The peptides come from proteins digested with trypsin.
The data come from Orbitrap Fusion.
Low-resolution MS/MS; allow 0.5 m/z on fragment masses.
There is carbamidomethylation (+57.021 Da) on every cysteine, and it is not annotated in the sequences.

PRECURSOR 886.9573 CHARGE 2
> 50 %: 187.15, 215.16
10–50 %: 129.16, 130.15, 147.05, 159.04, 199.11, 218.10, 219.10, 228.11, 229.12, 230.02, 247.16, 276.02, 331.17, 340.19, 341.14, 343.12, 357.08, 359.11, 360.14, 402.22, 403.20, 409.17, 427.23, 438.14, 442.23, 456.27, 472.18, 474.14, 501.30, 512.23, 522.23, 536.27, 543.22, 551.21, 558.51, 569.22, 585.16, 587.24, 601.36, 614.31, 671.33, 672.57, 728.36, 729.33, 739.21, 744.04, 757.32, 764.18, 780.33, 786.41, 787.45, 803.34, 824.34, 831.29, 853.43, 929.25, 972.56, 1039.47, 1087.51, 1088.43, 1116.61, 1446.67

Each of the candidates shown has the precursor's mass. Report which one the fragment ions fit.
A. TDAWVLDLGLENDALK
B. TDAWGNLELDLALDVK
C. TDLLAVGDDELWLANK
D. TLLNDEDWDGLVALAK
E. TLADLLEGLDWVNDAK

D, namely TLLNDEDWDGLVALAK. Matched ions (b and y): 5 for A, 2 for B, 2 for C, 13 for D and 5 for E.

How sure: very strong, 99%
Fragment matches: {"y1": 147.05, "y2": 218.10, "y3": 331.17, "y4": 402.22, "y5": 501.30, "y6": 614.31, "y7": 671.33, "y8": 786.41, "y9": 972.56, "y10": 1087.51, "b2": 215.16, "b4": 442.23, "a2": 187.15, "imm W": 159.04, "y4 13C": 403.20, "y10 13C": 1088.43}